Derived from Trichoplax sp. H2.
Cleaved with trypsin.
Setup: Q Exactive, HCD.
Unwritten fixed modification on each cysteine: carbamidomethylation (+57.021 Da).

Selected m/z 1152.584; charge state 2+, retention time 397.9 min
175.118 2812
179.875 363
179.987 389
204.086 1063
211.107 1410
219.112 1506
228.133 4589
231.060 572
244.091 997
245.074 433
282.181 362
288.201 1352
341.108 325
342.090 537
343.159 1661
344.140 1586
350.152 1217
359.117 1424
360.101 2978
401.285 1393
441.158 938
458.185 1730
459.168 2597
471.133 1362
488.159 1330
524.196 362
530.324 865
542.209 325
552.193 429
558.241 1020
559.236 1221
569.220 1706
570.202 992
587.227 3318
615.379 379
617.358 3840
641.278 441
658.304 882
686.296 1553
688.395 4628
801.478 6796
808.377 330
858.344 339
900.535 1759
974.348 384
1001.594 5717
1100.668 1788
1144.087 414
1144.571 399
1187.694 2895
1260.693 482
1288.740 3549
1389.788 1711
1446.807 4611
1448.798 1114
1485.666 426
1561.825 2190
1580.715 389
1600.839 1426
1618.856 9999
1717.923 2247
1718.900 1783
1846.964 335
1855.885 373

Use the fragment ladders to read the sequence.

The precursor ion at m/z 1152.584 carries charge 2+, so its neutral mass is 2303.153 Da.

Beginning at water plus a proton (19.018), read the y ions from the C-terminus:
y1 175.118: +156.100 = R
y2 288.201: +113.083 = L/I
y3 401.285: +113.084 = L/I
y4 530.324: +129.039 = E
y5 617.358: +87.034 = S
y6 688.395: +71.037 = A
y7 801.478: +113.083 = L/I
y9 1001.594: +200.116 = maybe L/I + S, or T + V; order not shown
y10 1100.668: +99.074 = V
y11 1187.694: +87.026 = S
y12 1288.740: +101.046 = T
y13 1389.788: +101.048 = T
y14 1446.807: +57.019 = G
y15 1561.825: +115.018 = D
y16 1618.856: +57.031 = G
y17 1717.923: +99.067 = V
y18 1846.964: +129.041 = E
Between the last y ion and the whole peptide (MH+): 457.20 = a gap that this step does not resolve

b series, read from the N-terminus, beginning at a proton (1.007):
b2 228.133: +227.126 = maybe A + R, or L/I + N, or Q + V; order not shown
b3 343.159: +115.026 = D
b4 458.185: +115.026 = D
b5 587.227: +129.042 = E
b6 686.296: +99.069 = V
b8 858.344: +172.048 = maybe D + G; order not shown

So far the sequence reads [227.126 Da]DDEVGDGTTSV[200.116 Da]LASELLR, with masses in place of the unread parts. L = Leu or Ile.

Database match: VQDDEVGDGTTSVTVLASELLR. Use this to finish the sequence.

The gap of 227.126 is VQ, calculated 227.127.
The gap of 200.116 is TV, calculated 200.116.
Calculated mass 2303.149 Da; observed 2303.153 Da.

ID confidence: confident
Annotation: y1 175.12, y2 288.20, y3 401.29, y4 530.32, y5 617.36, y6 688.40, y7 801.48, y9 1001.59, y10 1100.67, y11 1187.69, y12 1288.74, y13 1389.79, y14 1446.81, y15 1561.83, y16 1618.86, y17 1717.92, y18 1846.96, b2 228.13, b3 343.16, b4 458.19, b5 587.23, b6 686.30, b8 858.34, y16-H2O 1600.84, b2-NH3 211.11, b4-NH3 441.16, b5-H2O 569.22, b5-NH3 570.20, b15-H2O 1485.67, a5 559.24, a6 658.30, internal DD 231.06, internal QD 244.09, internal DE 245.07, internal DDE-H2O 342.09, internal DEV 344.14, internal QDD 359.12, internal DDE 360.10, internal DDEV 459.17, internal QDDE 488.16